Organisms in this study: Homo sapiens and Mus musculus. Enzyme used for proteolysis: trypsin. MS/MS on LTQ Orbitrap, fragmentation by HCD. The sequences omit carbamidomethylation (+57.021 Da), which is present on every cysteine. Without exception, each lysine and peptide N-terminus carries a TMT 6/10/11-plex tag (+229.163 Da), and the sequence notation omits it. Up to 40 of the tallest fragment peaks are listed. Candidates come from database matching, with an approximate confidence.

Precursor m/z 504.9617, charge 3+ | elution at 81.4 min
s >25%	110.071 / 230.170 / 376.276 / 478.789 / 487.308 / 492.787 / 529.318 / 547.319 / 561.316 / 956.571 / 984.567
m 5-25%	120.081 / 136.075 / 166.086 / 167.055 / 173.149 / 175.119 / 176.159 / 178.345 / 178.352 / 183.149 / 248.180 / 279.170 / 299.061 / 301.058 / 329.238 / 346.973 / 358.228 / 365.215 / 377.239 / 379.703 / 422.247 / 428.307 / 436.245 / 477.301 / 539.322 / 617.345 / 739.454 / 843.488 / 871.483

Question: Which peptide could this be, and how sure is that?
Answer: ERDQLLHILF, 0.99

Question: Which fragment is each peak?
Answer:
m/z 230.17: cleaved tag
m/z 110.07: imm. H
m/z 492.79: b6(2+)
m/z 561.32: b7(2+)
m/z 984.57: b6
m/z 956.57: a6
m/z 529.32: y4
m/z 436.25: b5(2+)
m/z 120.08: imm. F
m/z 871.48: b5
m/z 379.70: b4(2+)
m/z 843.49: a5
m/z 166.09: y1
m/z 279.17: y2

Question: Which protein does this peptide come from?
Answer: RAB11-binding protein RELCH (RELCH, Q9P260, Homo sapiens), residues 558 to 567 (other genes whose proteins hold it: 1).

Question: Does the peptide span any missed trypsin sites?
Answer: n = 1; after R2.

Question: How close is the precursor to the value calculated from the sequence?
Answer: Error -2.0 ppm vs. calculated m/z 504.9627.

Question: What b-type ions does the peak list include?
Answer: b4, b5, b6 and b7.